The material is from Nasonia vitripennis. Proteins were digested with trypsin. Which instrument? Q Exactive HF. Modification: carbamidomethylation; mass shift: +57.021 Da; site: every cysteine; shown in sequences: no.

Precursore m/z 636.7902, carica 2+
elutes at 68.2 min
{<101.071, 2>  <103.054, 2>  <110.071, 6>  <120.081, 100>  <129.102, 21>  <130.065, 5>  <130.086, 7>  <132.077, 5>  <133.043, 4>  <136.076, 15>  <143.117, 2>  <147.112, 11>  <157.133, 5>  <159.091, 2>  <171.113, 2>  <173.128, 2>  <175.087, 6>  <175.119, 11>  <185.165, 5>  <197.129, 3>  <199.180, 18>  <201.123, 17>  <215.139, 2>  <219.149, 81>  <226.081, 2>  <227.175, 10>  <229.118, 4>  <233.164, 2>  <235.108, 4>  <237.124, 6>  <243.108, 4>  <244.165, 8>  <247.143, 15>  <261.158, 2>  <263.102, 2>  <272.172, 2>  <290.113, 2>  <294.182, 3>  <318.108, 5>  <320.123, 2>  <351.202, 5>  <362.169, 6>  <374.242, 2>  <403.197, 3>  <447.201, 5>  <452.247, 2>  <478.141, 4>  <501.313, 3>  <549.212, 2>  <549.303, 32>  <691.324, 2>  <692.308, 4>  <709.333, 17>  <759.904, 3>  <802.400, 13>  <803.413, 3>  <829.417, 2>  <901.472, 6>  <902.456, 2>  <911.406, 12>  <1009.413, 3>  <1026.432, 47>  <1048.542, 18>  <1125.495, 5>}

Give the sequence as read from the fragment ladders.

Neutral precursor mass: 1271.566 Da, from m/z 636.7902 at charge 2+.

y series, read from the C-terminus, beginning at water plus a proton (19.018):
y1 147.112: +128.094 = K
y2 294.182: +147.070 = F
y3 351.202: +57.020 = G
y4 452.247: +101.045 = T
y5 549.303: +97.056 = P
y6 709.333: +160.030 = C(+57.02)
y? 911.406: +202.073 = possibly A + M, or D + S
y? 1026.432: +115.026 = D
y? 1125.495: +99.063 = V
Delta (MH+ - last y): 147.08 = F

b ladder as read from the N-terminus, with a proton (1.007) as the base:
b2 247.143: +246.136 = possibly F + V
b3 362.169: +115.026 = D

Together the steps give FVD<202.073>CPTGFK, with each open stretch written as its mass.

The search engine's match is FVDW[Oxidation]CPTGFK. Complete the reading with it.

- W[Oxidation]: calculated 202.074, observed 202.073
Calculated mass 1271.564 Da; observed 1271.566 Da.

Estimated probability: 90%
Peak labels: 147.11 = y1 | 294.18 = y2 | 351.20 = y3 | 452.25 = y4 | 549.30 = y5 | 709.33 = y6 | 911.41 = y7 | 1026.43 = y8 | 1125.50 = y9 | 247.14 = b2 | 362.17 = b3 | 129.10 = y1-H2O | 130.09 = y1-NH3 | 691.32 = y6-H2O | 692.31 = y6-NH3 | 447.20 = y7-H2O++ | 1009.41 = y8-NH3 | 219.15 = a2 | 290.11 = int DW[Oxidation]-CO | 318.11 = int DW[Oxidation] | 403.20 = int PTGF | 478.14 = int DW[Oxidation]C | 120.08 = imm. F | 133.04 = imm. C(cam) | 159.09 = imm. W